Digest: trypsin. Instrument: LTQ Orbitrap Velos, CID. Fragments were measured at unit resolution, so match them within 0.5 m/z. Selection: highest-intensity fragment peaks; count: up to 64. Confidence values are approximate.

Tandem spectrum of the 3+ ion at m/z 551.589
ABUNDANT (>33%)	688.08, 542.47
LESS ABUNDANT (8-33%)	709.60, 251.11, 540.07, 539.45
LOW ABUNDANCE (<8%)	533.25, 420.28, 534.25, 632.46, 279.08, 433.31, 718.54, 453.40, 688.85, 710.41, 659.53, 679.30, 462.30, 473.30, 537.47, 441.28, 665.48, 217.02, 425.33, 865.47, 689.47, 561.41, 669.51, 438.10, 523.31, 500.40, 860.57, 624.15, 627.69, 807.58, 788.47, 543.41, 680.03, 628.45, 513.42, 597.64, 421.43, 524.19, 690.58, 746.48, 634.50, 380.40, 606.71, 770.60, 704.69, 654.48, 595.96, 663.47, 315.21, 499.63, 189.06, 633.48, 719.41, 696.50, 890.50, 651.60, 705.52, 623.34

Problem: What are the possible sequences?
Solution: DYGAHPFPNNVMYK
How sure: strong, 95%

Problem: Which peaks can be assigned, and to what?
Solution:
- a2, 251.11
- b2, 279.08
- y7++, 433.31
- y3, 441.28
- y4-NH3, 523.31
- y4, 540.07
- y11++, 659.53
- y12++, 688.08
- y7, 865.47

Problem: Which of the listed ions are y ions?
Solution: y3, y4, y7, y11 and y12.

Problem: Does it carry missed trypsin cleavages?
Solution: There are none.